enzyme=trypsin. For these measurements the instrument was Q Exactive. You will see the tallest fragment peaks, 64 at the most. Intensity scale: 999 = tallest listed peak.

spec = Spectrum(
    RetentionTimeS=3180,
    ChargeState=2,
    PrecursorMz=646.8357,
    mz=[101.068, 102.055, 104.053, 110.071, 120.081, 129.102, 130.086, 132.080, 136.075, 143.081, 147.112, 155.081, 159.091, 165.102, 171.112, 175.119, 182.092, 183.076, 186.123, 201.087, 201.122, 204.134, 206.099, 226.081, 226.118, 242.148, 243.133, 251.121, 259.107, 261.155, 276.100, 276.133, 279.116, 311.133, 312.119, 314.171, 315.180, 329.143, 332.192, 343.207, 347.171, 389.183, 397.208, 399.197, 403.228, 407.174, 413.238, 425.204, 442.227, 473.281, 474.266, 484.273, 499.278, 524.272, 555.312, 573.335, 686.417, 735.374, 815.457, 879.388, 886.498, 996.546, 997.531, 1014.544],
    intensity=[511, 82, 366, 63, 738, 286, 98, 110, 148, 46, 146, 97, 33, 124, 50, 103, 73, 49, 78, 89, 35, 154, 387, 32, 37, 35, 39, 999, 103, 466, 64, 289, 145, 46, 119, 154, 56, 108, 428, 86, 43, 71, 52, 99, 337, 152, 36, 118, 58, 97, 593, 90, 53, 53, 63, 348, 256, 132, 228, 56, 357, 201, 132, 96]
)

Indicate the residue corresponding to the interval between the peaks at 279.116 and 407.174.
The difference is 128.058, which corresponds to glutamine (Q), residue mass 128.059.

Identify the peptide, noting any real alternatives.
MFQAELVAAAGGK, probability 99%

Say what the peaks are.
Imm-E at 102.055, Imm-M at 104.053, Imm-F at 120.081, y1-H2O at 129.102, y1-NH3 at 130.086, int AA at 143.081, y1 at 147.112, int VA at 171.112, int AE-H2O at 183.076, y2-H2O at 186.123, int AE at 201.087, y2 at 204.134, int VAA at 242.148, int EL at 243.133, a2 at 251.121, y3 at 261.155, int FQ at 276.133, b2 at 279.116, int QAE-H2O at 311.133, int AEL at 314.171, int QAE at 329.143, y4 at 332.192, int FQA at 347.171, y5 at 403.228, b3 at 407.174, int AELV at 413.238, int QAEL at 442.227, y6 at 474.266, y7 at 573.335, y8 at 686.417, y9 at 815.457, y10 at 886.498, y11-H2O at 996.546, y11-NH3 at 997.531

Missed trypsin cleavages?
No site was missed.

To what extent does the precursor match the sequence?
Against the calculated m/z of 646.8370, the error is -2.0 ppm.